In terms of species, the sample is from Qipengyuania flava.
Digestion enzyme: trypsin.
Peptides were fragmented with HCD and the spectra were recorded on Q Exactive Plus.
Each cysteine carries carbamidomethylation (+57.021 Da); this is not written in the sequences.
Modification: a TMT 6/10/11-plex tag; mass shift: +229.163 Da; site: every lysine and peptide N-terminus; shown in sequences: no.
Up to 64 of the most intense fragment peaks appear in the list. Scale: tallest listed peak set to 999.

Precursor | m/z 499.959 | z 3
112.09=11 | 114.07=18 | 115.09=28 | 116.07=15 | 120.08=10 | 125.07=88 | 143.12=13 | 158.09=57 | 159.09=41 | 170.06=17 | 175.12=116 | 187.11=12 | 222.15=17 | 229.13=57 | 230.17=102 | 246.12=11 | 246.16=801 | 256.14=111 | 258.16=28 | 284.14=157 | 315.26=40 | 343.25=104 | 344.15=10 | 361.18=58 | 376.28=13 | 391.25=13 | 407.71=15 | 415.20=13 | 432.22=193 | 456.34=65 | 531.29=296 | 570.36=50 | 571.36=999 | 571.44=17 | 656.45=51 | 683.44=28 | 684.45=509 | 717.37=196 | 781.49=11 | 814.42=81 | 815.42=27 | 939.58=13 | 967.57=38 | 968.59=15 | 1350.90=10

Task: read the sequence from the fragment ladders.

Precursor m/z 499.959 at 3+ works out to 1496.855 Da neutral mass.

We read the y series from the C-terminus, starting from water plus a proton (19.018):
y1 175.12: +156.10 = R
y2 246.16: +71.04 = A
y3 361.18: +115.02 = D
y4 432.22: +71.04 = A
y5 531.29: +99.07 = V
y6 717.37: +186.08 = W
y7 814.42: +97.05 = P
How far from the last y ion to MH+? 683.44 = an unread stretch

Starting from a proton (1.007), the b series reads from the N-terminus:
b1 343.25: +342.24 = L/I with the terminal +229.16
b2 456.34: +113.09 = L/I
b3 571.36: +115.02 = D
b4 684.45: +113.09 = L/I

Answer: the peptide is LLDLPWVADAR, with calculated mass 1496.855 Da. Caveat: nothing in these steps tells L from I.

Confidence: confident, 99%
Annotated peaks: 175.12: y1 | 246.16: y2 | 361.18: y3 | 432.22: y4 | 531.29: y5 | 717.37: y6 | 814.42: y7 | 407.71: y7++ | 343.25: b1 | 456.34: b2 | 571.36: b3 | 684.45: b4 | 158.09: y1-NH3 | 229.13: y2-NH3 | 344.15: y3-NH3 | 415.20: y4-NH3 | 315.26: a1 | 656.45: a4 | 256.14: int PW-CO | 284.14: int PW | 112.09: imm R-NH3 | 159.09: imm W | 230.17: intact tag